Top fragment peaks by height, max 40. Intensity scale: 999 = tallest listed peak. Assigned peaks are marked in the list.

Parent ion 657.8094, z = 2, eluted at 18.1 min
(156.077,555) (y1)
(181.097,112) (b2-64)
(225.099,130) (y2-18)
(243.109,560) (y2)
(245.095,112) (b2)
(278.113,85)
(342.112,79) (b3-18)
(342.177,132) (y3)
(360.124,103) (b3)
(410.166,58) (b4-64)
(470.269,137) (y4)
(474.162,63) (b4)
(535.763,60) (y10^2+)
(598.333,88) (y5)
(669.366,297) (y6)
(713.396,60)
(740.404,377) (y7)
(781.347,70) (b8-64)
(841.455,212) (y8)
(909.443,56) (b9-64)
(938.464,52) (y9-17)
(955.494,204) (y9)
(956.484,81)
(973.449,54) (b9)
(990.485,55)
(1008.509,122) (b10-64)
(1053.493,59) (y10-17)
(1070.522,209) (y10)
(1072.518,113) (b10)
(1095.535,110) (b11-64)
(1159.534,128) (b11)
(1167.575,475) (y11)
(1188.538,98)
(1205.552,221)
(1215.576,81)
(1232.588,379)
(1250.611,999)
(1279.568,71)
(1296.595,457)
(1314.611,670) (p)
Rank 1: M[Oxidation]PDNTAAQKVSH [0.99]
Calculated monoisotopic mass: 1313.6034 Da | Precursor error: +0.6 ppm | Intensity explained: 68% | Bonds covered: 11 of 11 | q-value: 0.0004 | Source protein: Myosin-9 (MYH9, P35579) | Position in protein: 365-376 | Observed mass: 1313.604 Da | Order taken from the database: none

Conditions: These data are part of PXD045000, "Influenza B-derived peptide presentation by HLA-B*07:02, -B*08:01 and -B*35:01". Sample: Homo sapiens. Experimental condition: strain: C1R.B*35:01; material: B-lymphoblastoid cells; genotype: transfected with HLA-B*35:01; treatment: uninfected; extract: HLA class I peptides immunopurified with W6/32 antibody; fraction: pool 5. Protease: none. Data acquired on Q Exactive.